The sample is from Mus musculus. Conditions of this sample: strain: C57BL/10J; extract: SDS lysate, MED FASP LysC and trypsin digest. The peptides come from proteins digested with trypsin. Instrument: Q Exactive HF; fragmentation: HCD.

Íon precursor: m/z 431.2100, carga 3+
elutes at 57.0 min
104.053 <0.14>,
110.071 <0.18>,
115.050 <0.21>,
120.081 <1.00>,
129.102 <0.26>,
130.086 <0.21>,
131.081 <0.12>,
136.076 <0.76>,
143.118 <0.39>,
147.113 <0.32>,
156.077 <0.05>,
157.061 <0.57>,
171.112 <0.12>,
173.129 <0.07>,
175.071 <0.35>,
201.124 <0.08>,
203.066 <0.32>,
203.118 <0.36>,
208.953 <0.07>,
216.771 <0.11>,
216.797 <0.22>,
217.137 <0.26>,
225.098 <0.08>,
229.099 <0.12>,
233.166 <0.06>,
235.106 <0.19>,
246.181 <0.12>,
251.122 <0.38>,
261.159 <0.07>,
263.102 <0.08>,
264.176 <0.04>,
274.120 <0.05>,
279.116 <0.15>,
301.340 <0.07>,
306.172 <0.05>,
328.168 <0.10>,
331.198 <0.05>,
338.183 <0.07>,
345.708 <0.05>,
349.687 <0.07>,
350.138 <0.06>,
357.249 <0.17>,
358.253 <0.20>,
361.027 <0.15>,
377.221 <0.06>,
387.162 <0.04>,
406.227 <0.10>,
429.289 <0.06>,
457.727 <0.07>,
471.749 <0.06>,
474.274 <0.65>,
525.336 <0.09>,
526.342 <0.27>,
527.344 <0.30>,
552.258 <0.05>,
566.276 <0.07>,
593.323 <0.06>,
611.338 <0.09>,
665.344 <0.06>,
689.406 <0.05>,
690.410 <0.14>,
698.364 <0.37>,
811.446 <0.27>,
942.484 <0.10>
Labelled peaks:
  104.053 Imm-M
  110.071 Imm-H
  120.081 Imm-F
  129.102 y1-H2O
  130.086 y1-NH3
  147.113 y1
  175.071 a2
  203.066 b2
  246.181 y2
  306.172 y5 2+
  328.168 internal-PMV
  338.183 internal-ISH
  349.687 y6 2+
  350.138 b3
  377.221 y3
  406.227 y7 2+
  471.749 y8 2+
  474.274 y4
  611.338 y5
  698.364 y6
  811.446 y7
  942.484 y8
Sequence: SDFMISHPMVK
Confidence: 0.99
Mods: none
Molecular formula: C57H90N14O16S2
Precursor mass error: -1.5 ppm
Intensity explained: 43%
Cleavages seen: 9 of 10
Protein match: Jouberin (Ahi1, Q8K3E5)
Position in protein: 207-217
Observed mass: 1290.608 Da
Order not fixed by the main ion series: S1-D2